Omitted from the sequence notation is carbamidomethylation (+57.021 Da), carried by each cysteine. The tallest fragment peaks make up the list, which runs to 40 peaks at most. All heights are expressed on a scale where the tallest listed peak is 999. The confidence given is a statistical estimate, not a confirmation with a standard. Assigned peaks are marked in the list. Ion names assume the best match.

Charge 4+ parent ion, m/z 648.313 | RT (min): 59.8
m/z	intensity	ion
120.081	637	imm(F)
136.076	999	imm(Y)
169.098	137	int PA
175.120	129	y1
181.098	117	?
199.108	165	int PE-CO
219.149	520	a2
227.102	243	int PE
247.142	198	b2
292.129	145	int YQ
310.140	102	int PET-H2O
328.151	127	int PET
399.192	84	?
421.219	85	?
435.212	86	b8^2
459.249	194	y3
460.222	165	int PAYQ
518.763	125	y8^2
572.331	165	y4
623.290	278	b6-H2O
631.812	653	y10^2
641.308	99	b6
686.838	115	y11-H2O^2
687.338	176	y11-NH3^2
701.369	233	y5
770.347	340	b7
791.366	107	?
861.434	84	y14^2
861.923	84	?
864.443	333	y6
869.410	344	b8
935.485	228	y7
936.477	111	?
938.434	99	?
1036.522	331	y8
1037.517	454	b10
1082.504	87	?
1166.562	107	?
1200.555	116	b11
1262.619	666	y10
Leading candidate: VFEAGHEVPAYQPETAYEIFHR [99%]
Cleavages seen: 14 of 21
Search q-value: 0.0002
Taxon: Aspergillus oryzae

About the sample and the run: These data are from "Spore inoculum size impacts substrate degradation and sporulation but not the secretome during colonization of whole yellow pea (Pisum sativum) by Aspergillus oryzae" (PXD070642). Organisms in this study: Lathyrus oleraceus and Aspergillus oryzae RIB40. Conditions of this sample: material: aqueous extract of colonized pea; time: 7 days; medium: whole yellow pea (solid-state fermentation). The proteins had been digested by trypsin. Recorded on Orbitrap Exploris 480.